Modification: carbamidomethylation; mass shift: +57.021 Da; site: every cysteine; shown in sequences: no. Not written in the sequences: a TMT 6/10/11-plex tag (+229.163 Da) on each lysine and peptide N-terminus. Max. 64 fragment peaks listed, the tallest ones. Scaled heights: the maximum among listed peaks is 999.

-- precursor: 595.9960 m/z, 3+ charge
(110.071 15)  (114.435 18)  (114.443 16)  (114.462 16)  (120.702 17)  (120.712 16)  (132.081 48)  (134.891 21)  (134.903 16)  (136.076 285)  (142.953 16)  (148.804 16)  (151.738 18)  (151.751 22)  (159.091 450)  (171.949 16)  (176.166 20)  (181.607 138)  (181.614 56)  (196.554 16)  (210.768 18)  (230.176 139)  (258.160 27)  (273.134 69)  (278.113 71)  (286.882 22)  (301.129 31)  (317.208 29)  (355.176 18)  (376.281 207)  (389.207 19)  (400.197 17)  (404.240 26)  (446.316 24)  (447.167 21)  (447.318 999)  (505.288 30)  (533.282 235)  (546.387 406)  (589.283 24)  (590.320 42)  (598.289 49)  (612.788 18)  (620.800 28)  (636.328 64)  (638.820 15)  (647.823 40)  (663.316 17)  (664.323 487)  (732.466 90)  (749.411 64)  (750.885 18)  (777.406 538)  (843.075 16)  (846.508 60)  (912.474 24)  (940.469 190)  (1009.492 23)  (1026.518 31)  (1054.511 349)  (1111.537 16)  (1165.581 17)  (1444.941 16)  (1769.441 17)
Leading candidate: SSEMLYNWVAK 99%
Modified residues: only the fixed ones
Monoisotopic mass: 1784.9537 Da
Share of listed intensity explained: 81%
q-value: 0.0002
Protein: L-arabinose-binding periplasmic protein (araF, P02924)
Position in protein: 286-296
Protein's organism: Escherichia coli
Order taken from the database: none
Labelled peaks: 447.318 = y2, 777.406 = b5, 664.323 = b4, 159.091 = imm. W, 546.387 = y3, 1054.511 = b7, 136.076 = imm. Y, 533.282 = b3, 376.281 = y1, 940.469 = b6, 732.466 = y4, 278.113 = YN internal, 273.134 = NW-CO internal, 749.411 = a5, 636.328 = a4, 846.508 = y5, 590.320 = precursor-NH3^3+, 301.129 = NW internal, 1026.518 = a7, 505.288 = y6^2+, 317.208 = b1, 404.240 = b2, 912.474 = a6

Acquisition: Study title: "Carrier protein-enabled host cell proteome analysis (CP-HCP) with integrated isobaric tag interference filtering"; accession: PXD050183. The analysed material came from Escherichia coli. The sample: strain: DH5-alpha; material: cell lysate digest; medium: LB broth. The protease used was trypsin. Tandem mass spectra were obtained on Orbitrap Fusion by means of HCD fragmentation.